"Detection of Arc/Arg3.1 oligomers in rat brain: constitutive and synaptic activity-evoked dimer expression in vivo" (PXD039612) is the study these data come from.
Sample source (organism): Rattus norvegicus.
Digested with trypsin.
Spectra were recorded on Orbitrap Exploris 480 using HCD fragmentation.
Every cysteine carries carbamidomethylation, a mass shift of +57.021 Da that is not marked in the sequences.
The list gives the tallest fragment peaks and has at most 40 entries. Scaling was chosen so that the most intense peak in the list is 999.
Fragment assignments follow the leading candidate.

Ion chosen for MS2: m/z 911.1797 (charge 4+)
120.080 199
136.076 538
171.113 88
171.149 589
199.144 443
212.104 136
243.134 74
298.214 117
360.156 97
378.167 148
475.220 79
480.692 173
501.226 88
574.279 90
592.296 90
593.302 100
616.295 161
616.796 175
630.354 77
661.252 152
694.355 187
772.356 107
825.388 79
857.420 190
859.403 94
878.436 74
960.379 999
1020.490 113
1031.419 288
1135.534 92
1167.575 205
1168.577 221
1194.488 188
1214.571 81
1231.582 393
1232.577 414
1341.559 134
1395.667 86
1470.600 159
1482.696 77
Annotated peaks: 960.379 (y7) | 171.149 (a2) | 136.076 (immonium Y) | 199.144 (b2) | 1031.419 (y8) | 120.080 (immonium F) | 857.420 (b16-H2O²⁺) | 1194.488 (y9) | 480.692 (y7²⁺) | 1470.600 (y11) | 661.252 (y5) | 1341.559 (y10) | 298.214 (b3) | 501.226 (y4) | 171.113 (internal VA) | 1214.571 (precursor³⁺) | 1482.696 (b26-NH3²⁺) | 243.134 (internal IE)
Top candidate: VVVAESFDDIVNAEDKDVLIEFYAPW(ox)CGHCK
Confidence in the match: 0.35
Lower-ranked matches: none close
Precursor neutral mass: 3640.690 Da